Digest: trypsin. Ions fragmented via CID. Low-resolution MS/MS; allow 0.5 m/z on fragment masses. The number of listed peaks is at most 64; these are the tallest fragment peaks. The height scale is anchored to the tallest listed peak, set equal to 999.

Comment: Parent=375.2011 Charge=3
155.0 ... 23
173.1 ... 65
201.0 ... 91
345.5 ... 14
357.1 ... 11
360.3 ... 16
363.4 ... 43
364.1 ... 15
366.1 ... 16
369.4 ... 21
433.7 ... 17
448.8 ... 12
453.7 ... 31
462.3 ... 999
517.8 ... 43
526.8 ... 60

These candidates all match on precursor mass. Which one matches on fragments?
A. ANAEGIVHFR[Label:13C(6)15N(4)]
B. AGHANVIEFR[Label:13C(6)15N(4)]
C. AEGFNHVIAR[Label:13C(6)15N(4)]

C, AEGFNHVIAR[Label:13C(6)15N(4)]. Looking at matched b and y ions, we get 2 for A, 1 for B and 6 for C.

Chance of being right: 99%
Peak labels:
m/z 173.1: a(2)
m/z 201.0: b(2)
m/z 462.3: y(8)^2
m/z 517.8: y(9)-H2O^2
m/z 526.8: y(9)^2